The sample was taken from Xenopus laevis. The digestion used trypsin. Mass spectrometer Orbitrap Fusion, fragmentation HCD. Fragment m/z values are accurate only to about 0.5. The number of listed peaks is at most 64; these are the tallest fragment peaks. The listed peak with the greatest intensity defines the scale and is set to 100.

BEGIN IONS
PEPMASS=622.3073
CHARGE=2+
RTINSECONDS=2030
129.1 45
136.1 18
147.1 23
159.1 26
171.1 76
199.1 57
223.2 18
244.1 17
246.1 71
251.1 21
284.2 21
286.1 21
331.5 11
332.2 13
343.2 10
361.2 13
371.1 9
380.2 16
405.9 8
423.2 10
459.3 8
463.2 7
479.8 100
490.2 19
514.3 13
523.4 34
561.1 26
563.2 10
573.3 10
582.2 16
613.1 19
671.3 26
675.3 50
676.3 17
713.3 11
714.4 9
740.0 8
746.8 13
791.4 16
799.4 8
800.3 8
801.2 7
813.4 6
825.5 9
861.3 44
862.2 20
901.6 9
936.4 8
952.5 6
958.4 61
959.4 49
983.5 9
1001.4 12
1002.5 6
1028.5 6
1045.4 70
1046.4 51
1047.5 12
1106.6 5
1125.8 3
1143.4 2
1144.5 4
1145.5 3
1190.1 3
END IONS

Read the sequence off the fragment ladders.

Neutral mass 1242.600 Da (precursor m/z 622.3073, 2+).

Start at 19.018 (water plus a proton) and follow the y series from the C-terminus:
y2 246.1: +227.1 = a gap, perhaps A + R, or K/Q + V, or L/I + N
y3 361.2: +115.1 = D
y4 490.2: +129.0 = E
y6 675.3: +185.1 = a gap, perhaps A + N, or G + K/Q
y7 861.3: +186.0 = W
y8 958.4: +97.1 = P
y9 1045.4: +87.0 = S
y10 1144.5: +99.1 = V
End of the y ladder to MH+: 99.1 = V

Reading the b ions from the N-terminus, with a proton (1.007) as the start:
b2 199.1: +198.1 = a gap, perhaps P + T, or V + V
b3 286.1: +87.0 = S

Putting the steps together: VVSPW<gap 185.1>ED<gap 227.1>. This is not a full sequence.

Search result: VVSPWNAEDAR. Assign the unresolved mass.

185.1 Da is NA, whose residues add up to 185.080.
227.1 Da is AR, whose residues add up to 227.138.
Calculated mass 1242.599 Da; observed 1242.600 Da.

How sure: 0.99
Peak annotations: y8^2+ at 479.8; a2 at 171.1; y2 at 246.1; y9 at 1045.4; y8 at 958.4; b2 at 199.1; y9 13C at 1046.4; y6 at 675.3; y7 at 861.3; y9^2+ at 523.4; immonium W at 159.1; b3 at 286.1; y7 13C at 862.2; precursor-H2O^2+ at 613.1; y4 at 490.2; y6 13C at 676.3; y9-H2O^2+ at 514.3; y3 at 361.2; y10^2+ at 573.3; y3-H2O at 343.2; y9-NH3 at 1028.5; y10 at 1144.5; y10 13C at 1145.5